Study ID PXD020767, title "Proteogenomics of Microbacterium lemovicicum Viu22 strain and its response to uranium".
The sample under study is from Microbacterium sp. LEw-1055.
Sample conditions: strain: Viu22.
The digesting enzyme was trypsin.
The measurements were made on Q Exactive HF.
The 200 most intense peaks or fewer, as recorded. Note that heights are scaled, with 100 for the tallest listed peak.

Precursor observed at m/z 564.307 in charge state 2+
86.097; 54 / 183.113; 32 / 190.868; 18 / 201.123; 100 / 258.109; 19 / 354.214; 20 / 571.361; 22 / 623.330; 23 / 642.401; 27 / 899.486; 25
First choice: EVADAASIPVR
ID confidence: 0.90
PTMs: none; Elemental formula: C48H82N14O17; Theoretical neutral mass: 1126.5982 Da; Explained intensity: 78%; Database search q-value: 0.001; Residues whose order the peaks leave open: E1-V2, A3-A5, S7-R11
Fragment ions:
| m/z | ion |
|---|---|
| 571.36 | y5 |
| 642.40 | y6 |
| 899.49 | y9 |
| 354.21 | y3-NH3 |
| 201.12 | a2 |
| 258.11 | ADA internal |
| 86.10 | immonium L/I |